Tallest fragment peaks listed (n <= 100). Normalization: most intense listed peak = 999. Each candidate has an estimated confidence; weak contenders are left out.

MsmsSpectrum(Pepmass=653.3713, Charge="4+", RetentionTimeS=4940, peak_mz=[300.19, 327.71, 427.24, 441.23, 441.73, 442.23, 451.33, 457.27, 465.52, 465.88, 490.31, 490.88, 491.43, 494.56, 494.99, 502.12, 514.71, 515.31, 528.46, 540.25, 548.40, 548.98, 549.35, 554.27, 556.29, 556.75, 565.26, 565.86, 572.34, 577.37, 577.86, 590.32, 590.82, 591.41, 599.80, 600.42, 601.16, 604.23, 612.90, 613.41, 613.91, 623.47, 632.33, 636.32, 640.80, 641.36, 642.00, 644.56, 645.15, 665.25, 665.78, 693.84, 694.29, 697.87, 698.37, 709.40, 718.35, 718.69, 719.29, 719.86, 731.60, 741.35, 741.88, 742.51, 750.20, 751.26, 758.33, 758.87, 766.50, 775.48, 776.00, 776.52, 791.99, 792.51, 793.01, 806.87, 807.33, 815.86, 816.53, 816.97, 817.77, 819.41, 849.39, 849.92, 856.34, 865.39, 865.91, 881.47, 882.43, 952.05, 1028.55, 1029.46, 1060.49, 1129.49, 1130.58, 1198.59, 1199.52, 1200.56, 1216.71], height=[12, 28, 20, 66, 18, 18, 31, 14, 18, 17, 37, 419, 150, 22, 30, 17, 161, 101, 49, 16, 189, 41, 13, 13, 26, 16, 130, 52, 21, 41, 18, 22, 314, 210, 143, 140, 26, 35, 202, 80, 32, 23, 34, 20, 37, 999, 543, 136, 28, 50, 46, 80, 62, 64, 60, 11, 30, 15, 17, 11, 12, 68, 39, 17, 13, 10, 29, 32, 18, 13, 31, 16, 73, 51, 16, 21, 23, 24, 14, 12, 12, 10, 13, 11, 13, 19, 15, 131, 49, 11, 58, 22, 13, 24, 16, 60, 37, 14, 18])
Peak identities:
ion	m/z
y_1	451.33
y_3^2+	490.88
y_4^2+	548.40
y_5^2+	612.90
y_6^2+	641.36
y_7^2+	697.87
y_8^2+	741.35
y_9^2+	791.99
b_3	604.23
b_4	718.35
b_5	881.47
b_6	1028.55
b_6^2+	514.71
b_7	1129.49
b_7^2+	565.26
b_10^2+	693.84
b_12^2+	815.86
b_8-18	1198.59
b_8-18^2+	599.80
b_5 13C	882.43
b_6 13C	1029.46
b_7 13C	1130.58
b_8-18 13C	1199.52
Suggested sequence: [TMTpro]-ALDNYFTSLGEDPK[TMTpro]K[TMTpro]
Confidence in the match: confident
Molecular formula: C100[13C]21H191N21[15N]6O35
Calculated monoisotopic mass: 2609.4523 Da
Precursor mass error: +1.5 ppm
Matched intensity: 48%
Cleavages seen: 11 of 14
Protein match: Peptidase S33 tripeptidyl aminopeptidase-like C-terminal domain-containing protein (KY5_5291c, A0A291QF19)
Taxon: Streptomyces formicae
Observed mass: 2609.456 Da

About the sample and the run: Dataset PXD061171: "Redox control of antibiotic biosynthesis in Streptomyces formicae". Sample organism: Streptomyces formicae. The sample: material: whole-cell biomass; medium: SFM agar; time: 5 days growth. The protease used was trypsin. Measured on Orbitrap Eclipse (CID). Expect fragment mass errors of up to 0.5 m/z.